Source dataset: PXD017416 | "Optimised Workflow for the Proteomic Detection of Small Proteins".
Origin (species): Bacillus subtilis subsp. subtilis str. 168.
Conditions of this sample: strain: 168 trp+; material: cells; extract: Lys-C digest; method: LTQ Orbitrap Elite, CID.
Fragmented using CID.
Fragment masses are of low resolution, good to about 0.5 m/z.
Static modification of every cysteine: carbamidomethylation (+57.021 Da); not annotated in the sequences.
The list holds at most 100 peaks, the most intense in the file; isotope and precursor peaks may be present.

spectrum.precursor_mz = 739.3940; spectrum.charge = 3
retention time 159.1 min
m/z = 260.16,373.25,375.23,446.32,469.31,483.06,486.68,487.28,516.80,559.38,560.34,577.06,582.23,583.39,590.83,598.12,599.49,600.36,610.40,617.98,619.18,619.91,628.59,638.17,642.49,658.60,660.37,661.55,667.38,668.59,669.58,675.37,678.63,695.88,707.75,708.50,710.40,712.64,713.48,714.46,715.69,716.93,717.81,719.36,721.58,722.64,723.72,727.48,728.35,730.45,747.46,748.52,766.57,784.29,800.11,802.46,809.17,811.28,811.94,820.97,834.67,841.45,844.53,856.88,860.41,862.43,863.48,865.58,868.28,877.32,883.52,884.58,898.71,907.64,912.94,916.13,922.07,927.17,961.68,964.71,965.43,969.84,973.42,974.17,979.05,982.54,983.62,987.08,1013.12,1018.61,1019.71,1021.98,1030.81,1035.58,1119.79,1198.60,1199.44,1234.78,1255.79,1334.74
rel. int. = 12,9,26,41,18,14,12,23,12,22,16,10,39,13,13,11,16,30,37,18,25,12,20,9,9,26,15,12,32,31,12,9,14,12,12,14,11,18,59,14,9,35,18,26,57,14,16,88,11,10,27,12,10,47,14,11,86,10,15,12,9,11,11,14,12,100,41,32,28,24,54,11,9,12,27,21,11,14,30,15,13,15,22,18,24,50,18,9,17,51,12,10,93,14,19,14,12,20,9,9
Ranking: {"[Carbamyl]-LNDTLIAVVDTGVDSTLADLK": "likely"}
Precursor neutral mass: 2215.160 Da
Assignments: 260.16 y2, 375.23 y3, 446.32 y4, 487.28 b4, 559.38 y5, 600.36 b5, 617.98 y12 2+, 628.59 b12 2+, 660.37 y6, 667.38 y13 2+, 713.48 b6, 714.46 b6 13C, 716.93 y14 2+, 730.45 y7-NH3, 747.46 y7, 748.52 y7 13C, 809.17 y16 2+, 862.43 y8, 863.48 y8 13C, 865.58 y17 2+, 883.52 b8, 884.58 b8 13C, 916.13 y18 2+, 961.68 y9, 979.05 b19 2+, 982.54 b9, 983.62 b9 13C, 1018.61 y10, 1019.71 y10 13C, 1030.81 y20 2+, 1035.58 b20 2+, 1198.60 b11, 1199.44 b11 13C